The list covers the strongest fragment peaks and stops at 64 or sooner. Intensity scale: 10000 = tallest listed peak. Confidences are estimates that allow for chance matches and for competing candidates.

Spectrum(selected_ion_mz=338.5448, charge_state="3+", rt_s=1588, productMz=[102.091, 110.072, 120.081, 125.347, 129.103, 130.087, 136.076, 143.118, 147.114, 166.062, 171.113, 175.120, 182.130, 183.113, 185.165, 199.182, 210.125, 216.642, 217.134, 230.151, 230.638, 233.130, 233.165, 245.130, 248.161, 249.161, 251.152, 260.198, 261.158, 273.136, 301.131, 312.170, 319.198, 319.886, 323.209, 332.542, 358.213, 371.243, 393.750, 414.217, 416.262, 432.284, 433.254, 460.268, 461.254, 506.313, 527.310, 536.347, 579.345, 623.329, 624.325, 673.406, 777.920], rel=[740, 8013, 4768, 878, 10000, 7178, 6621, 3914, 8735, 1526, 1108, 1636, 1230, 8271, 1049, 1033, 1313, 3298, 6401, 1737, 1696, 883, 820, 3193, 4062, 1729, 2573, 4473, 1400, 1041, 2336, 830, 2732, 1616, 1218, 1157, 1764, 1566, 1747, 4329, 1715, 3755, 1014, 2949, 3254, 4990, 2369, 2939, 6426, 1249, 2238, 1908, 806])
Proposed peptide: QVIHYIIK
P(correct): 99%
Modified residues: none
Calculated mass: 1012.6070 Da
Share of listed intensity explained: 45%
Bond coverage: 5 of 7
Protein: Mitochondrial pyruvate carrier 3 (MPC3, P53311)
Organism: Saccharomyces cerevisiae
Precursor neutral mass: 1012.613 Da
Residues the ladder does not order: Q1-V2, Y5-I6
Interpreted peaks: y1 +K (147.114), y2 +I (260.198), y4 +YI (536.347), y5 +H (673.406), y6^2 +I (393.750), y1-H2O (129.103), y1-NH3 (130.087), b2-H2O (210.125), b3-H2O (323.209), b4-H2O (460.268), b4-NH3 (461.254), b4-H2O^2 (230.638), b5-H2O (623.329), b5-H2O^2 (312.170), prec-H2O^3 (332.542), internal IHY (414.217), immonium H (110.072), immonium Y (136.076)

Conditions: Species sampled: Saccharomyces cerevisiae. Experimental condition: material: mitochondria; genotype: wild type; method: Orbitrap Exploris 480, DDA positive mode. Enzyme: trypsin. Ions fragmented via HCD.